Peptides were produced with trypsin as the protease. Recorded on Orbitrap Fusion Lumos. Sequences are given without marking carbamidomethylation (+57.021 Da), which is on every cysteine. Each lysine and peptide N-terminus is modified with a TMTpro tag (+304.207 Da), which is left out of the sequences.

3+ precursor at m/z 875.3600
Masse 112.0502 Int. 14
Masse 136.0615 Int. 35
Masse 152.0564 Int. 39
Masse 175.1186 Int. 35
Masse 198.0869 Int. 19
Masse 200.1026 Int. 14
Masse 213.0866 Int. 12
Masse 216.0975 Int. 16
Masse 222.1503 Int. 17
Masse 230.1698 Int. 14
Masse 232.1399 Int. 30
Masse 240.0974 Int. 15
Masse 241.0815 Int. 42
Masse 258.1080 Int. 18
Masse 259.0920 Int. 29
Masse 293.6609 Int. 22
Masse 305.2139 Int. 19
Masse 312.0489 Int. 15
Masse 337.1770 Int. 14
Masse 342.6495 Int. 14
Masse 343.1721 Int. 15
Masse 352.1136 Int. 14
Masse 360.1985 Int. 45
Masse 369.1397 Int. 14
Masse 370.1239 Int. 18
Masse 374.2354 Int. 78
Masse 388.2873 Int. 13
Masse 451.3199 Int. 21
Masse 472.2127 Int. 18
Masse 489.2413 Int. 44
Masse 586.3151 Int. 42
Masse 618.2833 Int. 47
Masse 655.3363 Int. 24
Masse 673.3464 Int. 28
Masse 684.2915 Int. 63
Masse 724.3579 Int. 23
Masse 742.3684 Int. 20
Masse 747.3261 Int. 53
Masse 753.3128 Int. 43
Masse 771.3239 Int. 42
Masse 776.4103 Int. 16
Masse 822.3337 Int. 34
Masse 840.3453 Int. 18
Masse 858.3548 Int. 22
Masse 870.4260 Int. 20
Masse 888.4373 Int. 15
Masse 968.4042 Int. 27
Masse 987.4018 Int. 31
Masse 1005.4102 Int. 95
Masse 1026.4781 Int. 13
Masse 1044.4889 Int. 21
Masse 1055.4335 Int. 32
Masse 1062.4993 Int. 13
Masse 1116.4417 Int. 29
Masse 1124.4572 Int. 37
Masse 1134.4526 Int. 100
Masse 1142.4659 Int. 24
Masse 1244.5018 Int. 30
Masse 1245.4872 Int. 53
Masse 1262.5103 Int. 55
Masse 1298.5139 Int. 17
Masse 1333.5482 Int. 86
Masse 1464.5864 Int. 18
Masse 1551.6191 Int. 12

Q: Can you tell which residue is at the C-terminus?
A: R, arginine.

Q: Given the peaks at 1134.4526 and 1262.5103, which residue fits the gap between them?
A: Peak-to-peak difference 128.0577; matches glutamine (Q), residue mass 128.0586.

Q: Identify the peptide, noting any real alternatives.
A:
  S[Phospho]PDSSQSSMAQEEEEEEQGR, probability 99%

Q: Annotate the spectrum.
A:
m/z 175.1186: y1
m/z 232.1399: y2
m/z 360.1985: y3
m/z 489.2413: y4
m/z 618.2833: y5
m/z 747.3261: y6
m/z 1005.4102: y8
m/z 1134.4526: y9
m/z 1262.5103: y10
m/z 1333.5482: y11
m/z 1464.5864: y12
m/z 1551.6191: y13
m/z 472.2127: b1
m/z 684.2915: b3
m/z 771.3239: b4
m/z 858.3548: b5
m/z 343.1721: y3-NH3
m/z 987.4018: y8-H2O
m/z 1116.4417: y9-H2O
m/z 1244.5018: y10-H2O
m/z 1245.4872: y10-NH3
m/z 586.3151: b3-H3PO4
m/z 673.3464: b4-H3PO4
m/z 753.3128: b4-H2O
m/z 840.3453: b5-H2O
m/z 888.4373: b6-H3PO4
m/z 968.4042: b6-H2O
m/z 1055.4335: b7-H2O
m/z 1062.4993: b8-H3PO4
m/z 1142.4659: b8-H2O
m/z 198.0869: int. SQ-H2O
m/z 200.1026: int. AQ
m/z 213.0866: int. PD
m/z 216.0975: int. SQ
m/z 240.0974: int. QE-H2O
m/z 241.0815: int. EE-H2O
m/z 258.1080: int. QE
m/z 259.0920: int. EE
m/z 305.2139: tag ion